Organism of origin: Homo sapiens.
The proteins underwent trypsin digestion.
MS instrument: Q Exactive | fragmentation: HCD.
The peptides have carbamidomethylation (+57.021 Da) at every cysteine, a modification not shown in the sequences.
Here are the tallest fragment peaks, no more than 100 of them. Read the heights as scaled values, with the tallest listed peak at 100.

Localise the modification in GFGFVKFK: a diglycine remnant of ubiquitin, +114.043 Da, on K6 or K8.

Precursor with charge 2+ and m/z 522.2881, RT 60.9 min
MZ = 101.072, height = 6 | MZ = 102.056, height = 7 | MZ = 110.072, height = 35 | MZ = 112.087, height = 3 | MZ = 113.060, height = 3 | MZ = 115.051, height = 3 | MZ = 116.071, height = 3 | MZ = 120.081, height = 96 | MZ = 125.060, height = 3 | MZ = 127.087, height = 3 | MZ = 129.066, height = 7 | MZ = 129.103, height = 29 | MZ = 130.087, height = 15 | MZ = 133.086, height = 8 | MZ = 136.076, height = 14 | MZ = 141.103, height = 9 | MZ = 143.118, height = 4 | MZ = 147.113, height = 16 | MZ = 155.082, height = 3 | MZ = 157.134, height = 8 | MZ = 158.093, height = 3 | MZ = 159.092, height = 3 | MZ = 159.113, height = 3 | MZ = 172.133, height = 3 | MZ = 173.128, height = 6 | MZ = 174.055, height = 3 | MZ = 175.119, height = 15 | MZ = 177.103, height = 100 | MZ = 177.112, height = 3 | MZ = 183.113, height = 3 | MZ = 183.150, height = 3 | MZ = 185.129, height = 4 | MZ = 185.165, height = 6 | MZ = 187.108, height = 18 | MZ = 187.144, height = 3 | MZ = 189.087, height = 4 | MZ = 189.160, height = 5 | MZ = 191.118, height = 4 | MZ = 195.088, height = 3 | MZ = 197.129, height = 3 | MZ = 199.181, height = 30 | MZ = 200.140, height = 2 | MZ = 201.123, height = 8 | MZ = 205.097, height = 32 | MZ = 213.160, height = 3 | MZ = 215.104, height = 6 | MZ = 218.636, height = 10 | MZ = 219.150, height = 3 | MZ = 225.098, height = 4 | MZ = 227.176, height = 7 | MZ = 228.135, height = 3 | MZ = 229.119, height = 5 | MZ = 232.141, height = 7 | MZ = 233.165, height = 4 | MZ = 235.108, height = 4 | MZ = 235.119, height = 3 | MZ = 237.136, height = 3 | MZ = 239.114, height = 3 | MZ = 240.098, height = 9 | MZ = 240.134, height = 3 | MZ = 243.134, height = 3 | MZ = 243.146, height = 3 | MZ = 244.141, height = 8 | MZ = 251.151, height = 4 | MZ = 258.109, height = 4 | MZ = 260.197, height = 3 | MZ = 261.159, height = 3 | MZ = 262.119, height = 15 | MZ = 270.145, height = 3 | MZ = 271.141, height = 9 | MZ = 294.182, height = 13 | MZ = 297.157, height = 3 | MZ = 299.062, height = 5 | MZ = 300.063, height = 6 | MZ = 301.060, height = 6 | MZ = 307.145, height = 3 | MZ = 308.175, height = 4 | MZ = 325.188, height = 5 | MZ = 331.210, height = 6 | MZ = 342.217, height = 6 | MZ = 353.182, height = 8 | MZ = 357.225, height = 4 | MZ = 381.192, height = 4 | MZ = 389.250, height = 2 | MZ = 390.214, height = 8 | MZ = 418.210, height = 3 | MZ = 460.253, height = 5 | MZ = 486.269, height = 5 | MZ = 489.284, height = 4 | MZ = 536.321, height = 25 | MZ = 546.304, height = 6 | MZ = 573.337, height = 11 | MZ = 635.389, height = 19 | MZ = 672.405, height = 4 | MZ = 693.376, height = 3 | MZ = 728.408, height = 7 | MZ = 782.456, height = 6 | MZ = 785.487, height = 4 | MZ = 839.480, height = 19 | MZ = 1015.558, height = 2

K6 carries the modification: GFGFVK(gg)FK. Modification at K6 explains y1 at 147.113 and y2 at 294.182; modification at K8 does not.

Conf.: secure, 99%
Labelled peaks:
* 120.081 = imm. F
* 129.103 = y1-H2O
* 130.087 = y1-NH3
* 147.113 = y1
* 177.103 = a2
* 205.097 = b2
* 262.119 = b3
* 294.182 = y2
* 342.217 = int(VK(gg))
* 390.214 = int(K(gg)F)
* 489.284 = int(FVK(gg))
* 536.321 = y3
* 546.304 = int(GFVK(gg))
* 635.389 = y4
* 782.456 = y5
* 839.480 = y6